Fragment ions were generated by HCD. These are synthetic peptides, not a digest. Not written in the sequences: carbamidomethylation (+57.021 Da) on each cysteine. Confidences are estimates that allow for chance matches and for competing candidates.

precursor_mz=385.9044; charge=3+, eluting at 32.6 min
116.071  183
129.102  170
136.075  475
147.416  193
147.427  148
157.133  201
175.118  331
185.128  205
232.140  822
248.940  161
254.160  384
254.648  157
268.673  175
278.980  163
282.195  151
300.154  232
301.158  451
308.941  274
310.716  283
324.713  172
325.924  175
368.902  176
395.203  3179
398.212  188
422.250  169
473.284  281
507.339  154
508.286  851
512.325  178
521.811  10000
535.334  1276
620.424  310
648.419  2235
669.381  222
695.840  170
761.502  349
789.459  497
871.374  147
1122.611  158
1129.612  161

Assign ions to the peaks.
521.811	y9++
395.203	y3
648.419	b6
535.334	b5
508.286	y4
232.140	y2
789.459	y7
136.075	immonium Y
254.160	internal PR
761.502	b7
175.118	y1
620.424	a6
473.284	y8++
185.128	internal AL
157.133	internal AL-CO
324.713	b6++
422.250	internal PRPA
254.648	y4++
507.339	a5

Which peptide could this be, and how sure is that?
IPRPALIYGR
Reliability: 99%

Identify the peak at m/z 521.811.
At m/z 521.811 the ion is y9++, which denotes the last 9 residues (PRPALIYGR), charge 2+.

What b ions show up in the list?
b5, b6 and b7.

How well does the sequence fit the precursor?
The deviation from the calculated m/z of 385.9047 is -0.9 ppm.

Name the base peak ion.
The m/z 521.811 peak is y9++, meaning the last 9 residues (PRPALIYGR), charge 2+.